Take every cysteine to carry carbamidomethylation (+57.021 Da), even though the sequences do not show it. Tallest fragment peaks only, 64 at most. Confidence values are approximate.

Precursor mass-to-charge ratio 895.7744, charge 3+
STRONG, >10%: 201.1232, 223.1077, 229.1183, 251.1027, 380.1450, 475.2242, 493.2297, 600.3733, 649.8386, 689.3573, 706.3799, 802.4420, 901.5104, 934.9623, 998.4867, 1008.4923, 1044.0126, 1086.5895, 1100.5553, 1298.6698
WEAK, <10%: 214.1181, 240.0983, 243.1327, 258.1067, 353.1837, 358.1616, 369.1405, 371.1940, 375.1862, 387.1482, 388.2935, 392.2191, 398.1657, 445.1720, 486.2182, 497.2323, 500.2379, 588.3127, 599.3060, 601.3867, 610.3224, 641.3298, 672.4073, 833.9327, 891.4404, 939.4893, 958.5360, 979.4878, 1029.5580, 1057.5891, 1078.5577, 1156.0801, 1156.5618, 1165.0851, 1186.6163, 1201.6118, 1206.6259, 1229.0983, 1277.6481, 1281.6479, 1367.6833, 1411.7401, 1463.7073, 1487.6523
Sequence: VEEQLAFSDWINSNLSHDPDLKK [near certain]
Modified residues: none
Formula: C119H181N31O40
Cleavages seen: 12 of 22
Precursor neutral mass: 2684.301 Da
Ions assigned: 388.2935 y3, 600.3733 y5, 939.4893 y8, 1367.6833 y12, 833.9327 y14^2, 891.4404 y15^2, 934.9623 y16^2, 1008.4923 y17^2, 1044.0126 y18^2, 1100.5553 y19^2, 1229.0983 y21^2, 229.1183 b2, 358.1616 b3, 486.2182 b4, 599.3060 b5, 1156.0801 y20-NH3^2, 201.1232 a2, 353.1837 internal EQL-H2O, 369.1405 internal EEQ-H2O, 371.1940 internal EQL, 387.1482 internal EEQ, 500.2379 internal EEQL

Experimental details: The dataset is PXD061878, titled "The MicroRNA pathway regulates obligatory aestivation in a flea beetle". The sample derives from Psylliodes chrysocephalus. Experimental condition: material: whole body, adult females (pool of 4). The protease used was trypsin. Instrument: Q Exactive (fragmentation by HCD).